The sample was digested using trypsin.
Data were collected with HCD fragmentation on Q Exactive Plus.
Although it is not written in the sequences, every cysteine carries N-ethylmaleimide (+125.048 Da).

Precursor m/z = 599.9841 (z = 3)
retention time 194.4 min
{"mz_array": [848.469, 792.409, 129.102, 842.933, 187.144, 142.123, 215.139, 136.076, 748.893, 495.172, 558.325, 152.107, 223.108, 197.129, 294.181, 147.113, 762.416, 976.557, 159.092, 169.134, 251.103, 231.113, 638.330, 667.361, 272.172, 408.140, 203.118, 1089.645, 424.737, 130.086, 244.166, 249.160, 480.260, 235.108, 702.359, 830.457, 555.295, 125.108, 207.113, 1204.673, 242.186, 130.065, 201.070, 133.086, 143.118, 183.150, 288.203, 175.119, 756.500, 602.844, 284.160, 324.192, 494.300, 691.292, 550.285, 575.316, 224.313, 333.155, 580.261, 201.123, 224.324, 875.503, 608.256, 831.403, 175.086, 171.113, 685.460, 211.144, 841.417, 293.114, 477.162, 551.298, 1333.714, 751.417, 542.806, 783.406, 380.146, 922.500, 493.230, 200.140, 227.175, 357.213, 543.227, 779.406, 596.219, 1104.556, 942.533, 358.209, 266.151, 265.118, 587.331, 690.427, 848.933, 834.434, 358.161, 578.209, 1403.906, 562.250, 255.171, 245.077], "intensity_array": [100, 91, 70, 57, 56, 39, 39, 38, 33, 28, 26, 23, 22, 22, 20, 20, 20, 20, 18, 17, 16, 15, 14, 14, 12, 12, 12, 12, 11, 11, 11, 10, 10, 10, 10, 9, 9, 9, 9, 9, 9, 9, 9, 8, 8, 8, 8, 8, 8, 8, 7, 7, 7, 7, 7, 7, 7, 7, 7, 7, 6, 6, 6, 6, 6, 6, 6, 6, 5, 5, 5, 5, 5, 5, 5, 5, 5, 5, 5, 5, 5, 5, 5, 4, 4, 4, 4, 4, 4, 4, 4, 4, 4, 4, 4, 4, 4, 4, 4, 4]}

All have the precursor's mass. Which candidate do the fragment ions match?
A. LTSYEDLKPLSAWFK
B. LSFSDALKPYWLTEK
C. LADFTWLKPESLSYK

Candidate A.

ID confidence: near certain
Peak identities:
848.469	y7
792.409	y13^2+
129.102	y1-H2O
842.933	y14^2+
187.144	a2
215.139	b2
136.076	imm. Y
748.893	y12^2+
495.172	int SYED
223.108	int SY-CO
197.129	b2-H2O
294.181	y2
147.113	y1
976.557	y8
159.092	imm. W
251.103	int SY
638.330	y5
667.361	y11^2+
408.140	int YED
1089.645	y9
424.737	y7^2+
130.086	y1-NH3
480.260	y3
702.359	int PLSAWF
830.457	y7-H2O
555.295	int PLSAW
1204.673	y10
242.186	int LK
183.150	int PL-CO
602.844	y10^2+
284.160	b3-H2O
691.292	b6-H2O
201.123	int LS
211.144	int PL
293.114	int YE
551.298	y4
1333.714	y11
751.417	y6
783.406	y13-H2O^2+
380.146	int SYE
357.213	int DLK
265.118	int YE-CO
358.161	int EDL
245.077	int ED